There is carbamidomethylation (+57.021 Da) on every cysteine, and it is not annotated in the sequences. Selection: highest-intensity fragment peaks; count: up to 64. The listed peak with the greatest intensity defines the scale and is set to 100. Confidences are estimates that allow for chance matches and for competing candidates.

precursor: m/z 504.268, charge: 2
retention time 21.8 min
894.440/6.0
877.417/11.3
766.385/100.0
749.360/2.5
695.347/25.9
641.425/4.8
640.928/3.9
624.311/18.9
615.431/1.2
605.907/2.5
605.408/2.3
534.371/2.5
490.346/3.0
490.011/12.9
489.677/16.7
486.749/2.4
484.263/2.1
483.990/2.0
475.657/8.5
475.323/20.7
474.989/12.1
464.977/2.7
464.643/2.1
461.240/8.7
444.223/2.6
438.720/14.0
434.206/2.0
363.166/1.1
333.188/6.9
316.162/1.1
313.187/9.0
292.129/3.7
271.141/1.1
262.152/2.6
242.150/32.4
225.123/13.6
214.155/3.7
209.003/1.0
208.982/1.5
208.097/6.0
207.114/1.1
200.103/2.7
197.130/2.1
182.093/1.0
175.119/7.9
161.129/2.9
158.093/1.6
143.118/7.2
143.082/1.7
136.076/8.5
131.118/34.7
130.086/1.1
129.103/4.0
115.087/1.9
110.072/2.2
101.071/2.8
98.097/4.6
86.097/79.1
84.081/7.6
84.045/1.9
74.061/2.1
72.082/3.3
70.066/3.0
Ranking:
1. LQAAYQASR - 0.99
Modifications: none
Intensity explained: 65%
Backbone bonds with an ion: 7 of 8
Measured neutral mass: 1006.521 Da
Residues the ladder does not order: Y5-Q6
What each peak is:
84.05 → imm(Q-NH3)
86.10 → imm(L/I)
101.07 → imm(Q)
115.09 → int(AA-CO)
136.08 → imm(Y)
143.08 → int(AA)
158.09 → y1-NH3
175.12 → y1
200.10 → int(QA)
214.16 → a2
225.12 → b2-NH3
242.15 → b2
262.15 → y2
271.14 → int(QAA)
292.13 → int(YQ)
313.19 → b3
316.16 → y3-NH3
333.19 → y3
363.17 → int(AYQ)
434.21 → int(QAAY)
438.72 → y8-H2O++
444.22 → y4-NH3
624.31 → y5
695.35 → y6
749.36 → y7-NH3
766.39 → y7
877.42 → y8-NH3
894.44 → y8

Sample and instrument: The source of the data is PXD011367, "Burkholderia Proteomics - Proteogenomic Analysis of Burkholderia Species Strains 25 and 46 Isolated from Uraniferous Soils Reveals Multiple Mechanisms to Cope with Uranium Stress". The sample was taken from Burkholderia sp. H5.7(2011). The sample: strain: SRS-46; genome: SAMN08567954; material: cells; treatment: untreated (no uranium); dose: 0 µM uranium; time: 1 day; medium: 4 M medium with 0.04% yeast extract. Digested with trypsin. The instrument used was Q Exactive.